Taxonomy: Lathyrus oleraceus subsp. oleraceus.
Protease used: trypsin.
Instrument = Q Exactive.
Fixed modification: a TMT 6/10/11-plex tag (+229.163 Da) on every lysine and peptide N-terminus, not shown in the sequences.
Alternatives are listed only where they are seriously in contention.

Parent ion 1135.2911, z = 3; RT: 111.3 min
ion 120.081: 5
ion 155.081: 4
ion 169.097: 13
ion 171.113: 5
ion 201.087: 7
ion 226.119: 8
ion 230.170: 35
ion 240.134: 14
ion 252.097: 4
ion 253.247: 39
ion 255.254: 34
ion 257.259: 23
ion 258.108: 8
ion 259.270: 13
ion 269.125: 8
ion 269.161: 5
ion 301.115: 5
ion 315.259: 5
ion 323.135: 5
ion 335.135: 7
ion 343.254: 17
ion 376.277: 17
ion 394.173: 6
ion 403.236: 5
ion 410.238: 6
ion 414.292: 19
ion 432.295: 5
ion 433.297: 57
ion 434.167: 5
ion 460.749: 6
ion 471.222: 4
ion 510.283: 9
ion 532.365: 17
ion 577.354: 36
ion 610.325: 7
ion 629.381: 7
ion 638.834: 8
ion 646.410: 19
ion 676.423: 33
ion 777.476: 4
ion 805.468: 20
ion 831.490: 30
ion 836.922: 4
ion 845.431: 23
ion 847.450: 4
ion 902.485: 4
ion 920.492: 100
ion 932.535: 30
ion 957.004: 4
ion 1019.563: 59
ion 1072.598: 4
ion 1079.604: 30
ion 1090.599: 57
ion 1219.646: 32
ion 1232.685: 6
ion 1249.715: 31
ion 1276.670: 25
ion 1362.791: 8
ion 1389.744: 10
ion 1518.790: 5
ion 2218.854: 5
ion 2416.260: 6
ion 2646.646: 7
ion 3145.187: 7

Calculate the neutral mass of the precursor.
The neutral mass is 3402.851 Da, from (m/z − 1.00728) × 3.

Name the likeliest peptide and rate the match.
IAYVEDVAEGLENGPAALIGLFTGQNVGK [99%]

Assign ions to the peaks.
y1 (376.277), y2 (433.297), y3 (532.365), y4 (646.410), y6 (831.490), y7 (932.535), y8 (1079.604), y10 (1249.715), y11 (1362.791), b1 (343.254), b2 (414.292), b3 (577.354), b4 (676.423), b5 (805.468), b6 (920.492), b7 (1019.563), b8 (1090.599), b9 (1219.646), b10 (1276.670), b11 (1389.744), b12 (1518.790), y4-17 (629.381), y10-17 (1232.685), b6-18 (902.485), b8-18 (1072.598), a1 (315.259), a5 (777.476), internal GP (155.081), internal PA (169.097), internal VA (171.113), internal AE (201.087), internal GPA (226.119), internal PAA (240.134), internal AEG (258.108), internal NGP (269.125), internal ENG (301.115), immonium F (120.081), whole tag (230.170)

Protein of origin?
Enoyl reductase (ER) domain-containing protein (KIW84_046223, A0A9D4XLD4, Pisum sativum), residues 308 to 336.

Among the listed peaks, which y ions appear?
y1, y2, y3, y4, y6, y7, y8, y10 and y11.

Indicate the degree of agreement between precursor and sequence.
The calculated value is m/z 1135.2886, and the resulting error is +2.2 ppm.

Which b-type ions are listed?
b1, b2, b3, b4, b5, b6, b7, b8, b9, b10, b11 and b12.